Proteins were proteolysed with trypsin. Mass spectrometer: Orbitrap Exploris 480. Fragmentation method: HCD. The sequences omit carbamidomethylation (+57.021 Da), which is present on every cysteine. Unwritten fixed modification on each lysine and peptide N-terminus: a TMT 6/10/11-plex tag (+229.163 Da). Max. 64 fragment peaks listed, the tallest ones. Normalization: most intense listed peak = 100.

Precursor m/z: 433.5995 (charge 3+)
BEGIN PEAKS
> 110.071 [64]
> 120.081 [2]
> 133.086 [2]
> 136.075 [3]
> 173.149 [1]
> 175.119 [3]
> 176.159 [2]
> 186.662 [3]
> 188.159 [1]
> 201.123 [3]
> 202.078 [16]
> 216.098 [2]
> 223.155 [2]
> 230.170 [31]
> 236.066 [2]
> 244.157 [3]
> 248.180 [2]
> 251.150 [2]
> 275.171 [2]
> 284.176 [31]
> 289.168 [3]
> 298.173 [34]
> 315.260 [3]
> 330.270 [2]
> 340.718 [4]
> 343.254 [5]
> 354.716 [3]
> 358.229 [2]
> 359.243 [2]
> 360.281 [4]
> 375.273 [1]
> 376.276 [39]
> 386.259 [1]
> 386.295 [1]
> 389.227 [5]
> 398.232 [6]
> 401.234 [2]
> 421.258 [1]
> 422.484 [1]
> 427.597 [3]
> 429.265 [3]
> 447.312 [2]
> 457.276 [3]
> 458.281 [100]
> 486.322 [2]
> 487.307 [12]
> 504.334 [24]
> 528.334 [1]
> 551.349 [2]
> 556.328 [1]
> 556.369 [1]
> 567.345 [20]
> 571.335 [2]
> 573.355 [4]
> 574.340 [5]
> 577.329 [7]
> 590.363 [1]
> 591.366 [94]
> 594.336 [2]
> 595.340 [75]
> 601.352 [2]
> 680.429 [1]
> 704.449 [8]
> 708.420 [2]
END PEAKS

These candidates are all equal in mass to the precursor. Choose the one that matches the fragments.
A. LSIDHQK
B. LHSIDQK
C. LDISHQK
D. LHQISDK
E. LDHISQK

E
b and y ions that find a matching peak: 4 for A, 8 for B, 6 for C, 2 for D and 12 for E.

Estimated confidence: 99%
Identified fragments: 110.071 H immonium | 201.123 int IS | 216.098 int SQ | 223.155 int HI-CO | 230.170 whole tag | 244.157 y2-NH3++ | 251.150 int HI | 289.168 b3-H2O++ | 298.173 b3++ | 315.260 a1+ | 343.254 b1+ | 354.716 b4++ | 376.276 y1+ | 389.227 b5-H2O++ | 398.232 b5++ | 421.258 y5++ | 427.597 precursor-H2O+++ | 458.281 b2+ | 486.322 y2-H2O+ | 487.307 y2-NH3+ | 504.334 y2+ | 567.345 a3+ | 573.355 y3-H2O+ | 574.340 y3-NH3+ | 577.329 b3-H2O+ | 591.366 y3+ | 595.340 b3+ | 680.429 a4+ | 704.449 y4+ | 708.420 b4+